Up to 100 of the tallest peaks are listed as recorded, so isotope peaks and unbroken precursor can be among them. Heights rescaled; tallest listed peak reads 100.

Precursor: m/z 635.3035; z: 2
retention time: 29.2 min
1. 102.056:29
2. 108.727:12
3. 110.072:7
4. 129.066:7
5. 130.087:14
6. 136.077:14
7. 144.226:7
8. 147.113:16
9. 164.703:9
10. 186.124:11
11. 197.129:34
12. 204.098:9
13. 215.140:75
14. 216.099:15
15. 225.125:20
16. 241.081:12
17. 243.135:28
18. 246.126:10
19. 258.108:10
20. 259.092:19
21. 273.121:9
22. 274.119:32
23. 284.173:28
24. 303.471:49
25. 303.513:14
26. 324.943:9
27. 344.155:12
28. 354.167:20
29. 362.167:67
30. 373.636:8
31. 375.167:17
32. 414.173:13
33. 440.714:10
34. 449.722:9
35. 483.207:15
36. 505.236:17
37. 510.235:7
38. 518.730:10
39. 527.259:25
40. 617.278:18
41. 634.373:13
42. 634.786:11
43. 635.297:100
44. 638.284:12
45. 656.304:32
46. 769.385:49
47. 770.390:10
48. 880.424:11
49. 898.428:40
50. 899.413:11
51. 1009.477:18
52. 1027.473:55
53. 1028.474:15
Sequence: ELEELENEHK
Reliability: 99%
Monoisotopic mass: 1268.5885 Da | Precursor error: +3.1 ppm | Bond coverage: 7 of 9 | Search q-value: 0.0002 | Protein match: CDK-activating kinase assembly factor MAT1 (Mat1, Q8SX08) | Location: 164-173 | Measured neutral mass: 1268.592 Da | Residues whose order the peaks leave open: E1-L2, N7-E8
Peak labels: [(102.056, "a(1)"), (110.072, "immonium H"), (130.087, "y(1)-NH3"), (147.113, "y(1)"), (215.140, "a(2)"), (225.125, "b(2)-H2O"), (241.081, "int(EE-H2O)"), (243.135, "b(2)"), (259.092, "int(EE)"), (284.173, "y(2)"), (354.167, "b(3)-H2O"), (440.714, "y(7)-H2O(2+)"), (449.722, "y(7)(2+)"), (483.207, "b(4)-H2O"), (505.236, "y(8)-H2O(2+)"), (510.235, "y(4)-NH3"), (527.259, "y(4)"), (638.284, "y(5)-H2O"), (656.304, "y(5)"), (769.385, "y(6)"), (770.390, "y(6) isotope"), (880.424, "y(7)-H2O"), (898.428, "y(7)"), (1027.473, "y(8)"), (1028.474, "y(8) isotope")]

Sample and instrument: Sampled organism(s): Drosophila melanogaster. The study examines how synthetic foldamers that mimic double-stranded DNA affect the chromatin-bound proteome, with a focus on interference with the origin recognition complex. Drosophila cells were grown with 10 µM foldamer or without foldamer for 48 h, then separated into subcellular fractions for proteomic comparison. The sample: material: cultured cells; medium: Schneider's Drosophila medium; time: 48 h. The proteins had been digested by trypsin. Measured on Q Exactive HF (HCD).